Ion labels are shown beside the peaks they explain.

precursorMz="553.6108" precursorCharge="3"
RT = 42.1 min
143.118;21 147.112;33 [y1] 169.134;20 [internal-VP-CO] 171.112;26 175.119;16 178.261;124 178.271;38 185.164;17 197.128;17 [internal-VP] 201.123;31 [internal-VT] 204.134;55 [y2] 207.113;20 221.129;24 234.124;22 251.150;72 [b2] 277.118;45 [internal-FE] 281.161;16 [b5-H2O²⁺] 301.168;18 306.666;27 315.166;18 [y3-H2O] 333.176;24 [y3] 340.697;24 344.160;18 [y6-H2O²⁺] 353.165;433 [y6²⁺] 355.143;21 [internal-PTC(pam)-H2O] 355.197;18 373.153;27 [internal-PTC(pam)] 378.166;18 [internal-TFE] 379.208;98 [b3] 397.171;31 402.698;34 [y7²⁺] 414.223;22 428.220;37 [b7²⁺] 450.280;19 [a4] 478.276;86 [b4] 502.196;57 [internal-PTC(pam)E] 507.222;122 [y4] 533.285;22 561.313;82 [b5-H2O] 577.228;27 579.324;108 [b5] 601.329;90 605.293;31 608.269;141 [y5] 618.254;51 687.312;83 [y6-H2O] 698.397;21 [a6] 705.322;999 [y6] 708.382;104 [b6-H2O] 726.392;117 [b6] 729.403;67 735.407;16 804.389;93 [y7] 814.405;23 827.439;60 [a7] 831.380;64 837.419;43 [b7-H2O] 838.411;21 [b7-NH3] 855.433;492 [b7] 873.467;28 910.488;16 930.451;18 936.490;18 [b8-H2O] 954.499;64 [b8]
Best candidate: LHQVTFEVPTC(pam)EGK
Chance of being right: 90%
Alternatives: none found
Mods: propionamide on C11
Formula: C73H115N19O23S
Calculated mass: 1657.8134 Da
Mass error: -1.7 ppm
Share of listed intensity explained: 81%
Bond coverage: 12 of 13
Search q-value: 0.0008
Residues the ladder does not order: L1-H2

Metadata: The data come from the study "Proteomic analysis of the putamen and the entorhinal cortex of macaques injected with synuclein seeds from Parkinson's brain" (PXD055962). Sample conditions: organism: Papio (baboon). Peptides were produced with trypsin as the protease. Acquisition details: instrument Orbitrap Fusion Lumos, fragmentation HCD.